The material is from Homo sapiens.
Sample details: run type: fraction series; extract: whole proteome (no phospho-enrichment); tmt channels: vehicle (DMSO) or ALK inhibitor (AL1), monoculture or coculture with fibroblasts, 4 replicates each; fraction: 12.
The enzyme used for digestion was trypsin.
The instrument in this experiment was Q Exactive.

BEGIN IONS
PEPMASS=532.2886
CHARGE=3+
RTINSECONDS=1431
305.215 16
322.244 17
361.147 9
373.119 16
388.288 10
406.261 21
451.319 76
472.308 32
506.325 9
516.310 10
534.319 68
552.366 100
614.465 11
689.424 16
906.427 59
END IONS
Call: (tmtpro)-TQPC(cam)DHTK(tmtpro) (0.99)
Modifications: a TMTpro tag on the N-terminus, carbamidomethylation on C4 and a TMTpro tag on K8 | Molecular formula: C55[13C]14H113N15[15N]4O21S | Theoretical neutral mass: 1593.8430 Da | Precursor error: +0.6 ppm | Intensity explained: 83% | Backbone bonds with an ion: 5 of 7 | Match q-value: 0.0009 | Species: Homo sapiens | Neutral mass: 1593.844 Da
Marked peaks:
451.319	y1
552.366	y2
689.424	y3
406.261	b1
534.319	b2
906.427	b5
516.310	b2-H2O
506.325	a2
373.119	int(PC(cam)D)
305.215	whole tag